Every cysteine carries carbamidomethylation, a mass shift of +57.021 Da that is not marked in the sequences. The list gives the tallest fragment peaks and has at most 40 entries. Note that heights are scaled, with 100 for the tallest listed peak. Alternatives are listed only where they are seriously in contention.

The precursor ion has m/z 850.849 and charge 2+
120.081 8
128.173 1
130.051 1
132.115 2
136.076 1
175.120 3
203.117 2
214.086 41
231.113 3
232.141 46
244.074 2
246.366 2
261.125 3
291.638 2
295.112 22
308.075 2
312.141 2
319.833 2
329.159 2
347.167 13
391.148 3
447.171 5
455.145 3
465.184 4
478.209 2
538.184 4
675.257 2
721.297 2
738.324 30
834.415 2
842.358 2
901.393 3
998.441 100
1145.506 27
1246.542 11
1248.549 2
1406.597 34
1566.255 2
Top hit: FM[+15.9949]CTFPYPYMN[+0.9840]GR - high, 99%
PTMs: oxidation on M2 and deamidation on N11; Molecular formula: C77H105N17O21S3; Calculated monoisotopic mass: 1699.6833 Da; Explained intensity: 80%; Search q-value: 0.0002; Precursor neutral mass: 1699.683 Da
Explained peaks:
120.081 8 immonium F
128.173 1 unassigned
130.051 1 unassigned
132.115 2 unassigned
136.076 1 immonium Y
175.120 3 y1
203.117 2 unassigned
214.086 41 unassigned
231.113 3 b2-64
232.141 46 y2
244.074 2 unassigned
246.366 2 unassigned
261.125 3 int(PY)
291.638 2 unassigned
295.112 22 b2
308.075 2 int(M[+15.9949]C)
312.141 2 unassigned
319.833 2 unassigned
329.159 2 y3-18
347.167 13 y3
391.148 3 unassigned
447.171 5 unassigned
455.145 3 b3
465.184 4 unassigned
478.209 2 y4
538.184 4 b4-18
675.257 2 unassigned
721.297 2 y6-17
738.324 30 y6
834.415 2 unassigned
842.358 2 unassigned
901.393 3 y7
998.441 100 y8
1145.506 27 y9
1246.542 11 y10
1248.549 2 unassigned
1406.597 34 y11
1566.255 2 unassigned

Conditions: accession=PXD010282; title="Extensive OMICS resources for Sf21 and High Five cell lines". Species listed for the study: Spodoptera frugiperda and Trichoplusia ni. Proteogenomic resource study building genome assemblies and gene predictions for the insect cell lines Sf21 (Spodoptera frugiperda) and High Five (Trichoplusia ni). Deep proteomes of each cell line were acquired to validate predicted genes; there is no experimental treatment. Conditions of this sample: strain: High Five; material: cells; extract: tryptic peptides, high pH reversed-phase prefractionated; method: MaxQuant Andromeda peak list, HCD FTMS. Proteins were subjected to digestion with trypsin. Fragment m/z values are singly charged equivalents where a charge could be assigned, and as recorded otherwise.